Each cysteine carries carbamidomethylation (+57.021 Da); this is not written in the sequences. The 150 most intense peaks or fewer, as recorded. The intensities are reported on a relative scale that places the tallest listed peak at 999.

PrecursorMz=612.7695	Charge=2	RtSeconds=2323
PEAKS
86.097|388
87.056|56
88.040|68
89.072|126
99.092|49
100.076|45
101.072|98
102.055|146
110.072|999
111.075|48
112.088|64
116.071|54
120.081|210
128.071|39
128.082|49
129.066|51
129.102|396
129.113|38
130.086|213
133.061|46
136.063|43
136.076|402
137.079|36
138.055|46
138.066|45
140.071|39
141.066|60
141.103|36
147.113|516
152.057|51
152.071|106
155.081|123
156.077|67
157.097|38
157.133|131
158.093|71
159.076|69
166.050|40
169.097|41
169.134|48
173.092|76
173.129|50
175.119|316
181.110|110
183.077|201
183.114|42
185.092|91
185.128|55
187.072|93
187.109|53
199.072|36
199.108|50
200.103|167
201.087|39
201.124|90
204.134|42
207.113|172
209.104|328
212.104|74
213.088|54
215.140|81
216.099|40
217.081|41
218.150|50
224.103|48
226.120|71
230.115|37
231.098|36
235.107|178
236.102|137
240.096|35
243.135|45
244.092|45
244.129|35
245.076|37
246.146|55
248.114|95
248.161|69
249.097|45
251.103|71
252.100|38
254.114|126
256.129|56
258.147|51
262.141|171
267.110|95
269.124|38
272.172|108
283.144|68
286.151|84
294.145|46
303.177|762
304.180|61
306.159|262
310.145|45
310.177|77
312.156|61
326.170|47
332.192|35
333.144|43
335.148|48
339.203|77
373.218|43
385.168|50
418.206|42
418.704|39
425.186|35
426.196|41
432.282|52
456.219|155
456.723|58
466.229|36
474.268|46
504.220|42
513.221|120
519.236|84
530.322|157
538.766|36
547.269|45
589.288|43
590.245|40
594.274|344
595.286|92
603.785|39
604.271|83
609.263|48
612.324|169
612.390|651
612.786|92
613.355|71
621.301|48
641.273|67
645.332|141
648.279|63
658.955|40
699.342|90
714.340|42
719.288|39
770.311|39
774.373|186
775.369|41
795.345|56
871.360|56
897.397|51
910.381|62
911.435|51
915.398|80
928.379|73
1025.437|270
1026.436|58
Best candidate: AQPGTEYGDMR
Reliability: almost certain, 99%
Chemical formula: C50H77N15O19S | Theoretical neutral mass: 1223.5241 Da | Explained intensity: 17% | Bonds covered: 7 of 10 | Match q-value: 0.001 | Source protein: InTestinal NeureXin-like (itx-1, O45000) | Precursor neutral mass: 1223.524 Da
Identified fragments: 88.040 (D immonium), 101.072 (Q immonium), 102.055 (E immonium), 112.088 (R-NH3 immonium), 129.113 (R immonium), 136.076 (Y immonium), 137.079 (Y immonium isotope), 158.093 (y1-NH3), 175.119 (y1), 183.077 (b2-NH3), 200.103 (b2), 306.159 (y2), 504.220 (y9-H2O²⁺), 513.221 (y9²⁺), 641.273 (y5), 770.311 (y6), 871.360 (y7), 910.381 (y8-H2O), 928.379 (y8), 1025.437 (y9), 1026.436 (y9 isotope)

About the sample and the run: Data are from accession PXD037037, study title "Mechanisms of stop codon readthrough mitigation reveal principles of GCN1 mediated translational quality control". Organisms in this study: Caenorhabditis elegans and Homo sapiens. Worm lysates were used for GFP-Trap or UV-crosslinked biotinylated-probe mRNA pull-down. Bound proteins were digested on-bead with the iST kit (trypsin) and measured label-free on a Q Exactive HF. enzyme=trypsin. Instrument and fragmentation method: Q Exactive HF, HCD.